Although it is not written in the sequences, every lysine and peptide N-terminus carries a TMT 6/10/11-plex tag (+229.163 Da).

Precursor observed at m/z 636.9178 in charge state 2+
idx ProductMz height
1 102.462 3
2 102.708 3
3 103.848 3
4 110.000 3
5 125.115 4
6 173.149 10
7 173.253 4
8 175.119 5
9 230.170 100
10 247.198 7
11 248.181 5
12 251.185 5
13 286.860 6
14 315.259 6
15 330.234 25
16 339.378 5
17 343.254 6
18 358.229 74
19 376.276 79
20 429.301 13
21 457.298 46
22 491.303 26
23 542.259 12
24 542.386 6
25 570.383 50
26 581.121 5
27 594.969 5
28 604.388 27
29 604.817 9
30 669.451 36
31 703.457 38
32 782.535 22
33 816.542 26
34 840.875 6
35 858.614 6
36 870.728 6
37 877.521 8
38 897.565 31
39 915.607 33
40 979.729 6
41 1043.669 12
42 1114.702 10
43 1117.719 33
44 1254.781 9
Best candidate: QVIVIDK
Confidence in the match: 99%
Molecular formula: C53[13C]8H107N11[15N]2O15; Monoisotopic mass: 1271.8219 Da; Error: -0.6 ppm; Backbone bonds with an ion: 6 of 6; Protein's organism: Canis lupus
Identified fragments:
230.170 whole tag
330.234 a1+
358.229 b1+
376.276 y1+
429.301 a2+
457.298 b2+
491.303 y2+
542.386 a3+
570.383 b3+
604.388 y3+
669.451 b4+
703.457 y4+
782.535 b5+
816.542 y5+
897.565 b6+
915.607 y6+

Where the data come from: Sample species: Canis lupus familiaris. Sample details: strain: MDCK-II. Digestion: trypsin. MS used: Orbitrap Fusion Lumos.